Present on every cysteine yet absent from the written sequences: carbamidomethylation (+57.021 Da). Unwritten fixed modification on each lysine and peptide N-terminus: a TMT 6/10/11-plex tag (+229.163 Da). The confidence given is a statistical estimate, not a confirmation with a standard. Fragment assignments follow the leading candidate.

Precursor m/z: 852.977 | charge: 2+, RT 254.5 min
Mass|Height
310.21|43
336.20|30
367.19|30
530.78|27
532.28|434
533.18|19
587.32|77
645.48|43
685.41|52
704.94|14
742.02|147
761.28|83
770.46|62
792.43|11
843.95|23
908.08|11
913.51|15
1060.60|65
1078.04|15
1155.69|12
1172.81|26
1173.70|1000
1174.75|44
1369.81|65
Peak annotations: 1173.70 = b9; 532.28 = y5; 742.02 = b12++; 1369.81 = b11; 645.48 = y6; 336.20 = y3; 843.95 = precursor-H2O++; 533.18 = y5 isotope; 913.51 = b7; 1155.69 = b9-H2O; 792.43 = y7
Peptide: VALNDGNFIPVLGF
Probability: 0.90
Modifications: only the fixed ones | Elemental formula: C78[13C]4H126N17[15N]O21 | Calculated monoisotopic mass: 1703.9449 Da | Bonds covered: 5 of 13 | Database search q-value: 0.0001 | Protein: 3-alpha-hydroxysteroid dehydrogenase (Akr1c9, P23457) | Taxon: Rattus norvegicus | Precursor neutral mass: 1703.939 Da | Termini: one end was not made by the enzyme | Order not shown by the fragments: V1-N7, P10-V11, G13-F14

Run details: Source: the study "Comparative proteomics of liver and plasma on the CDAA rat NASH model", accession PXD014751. Taxon: Rattus norvegicus. The sample: strain: Han Wistar (RjHan:WI); time: 12 weeks on diet; diet: CDAA and CSAA animals mixed in one TMT plex. The digestion used trypsin. Fragmentation by CID; spectra measured on Orbitrap Fusion Lumos. Fragment m/z values are accurate only to about 0.5.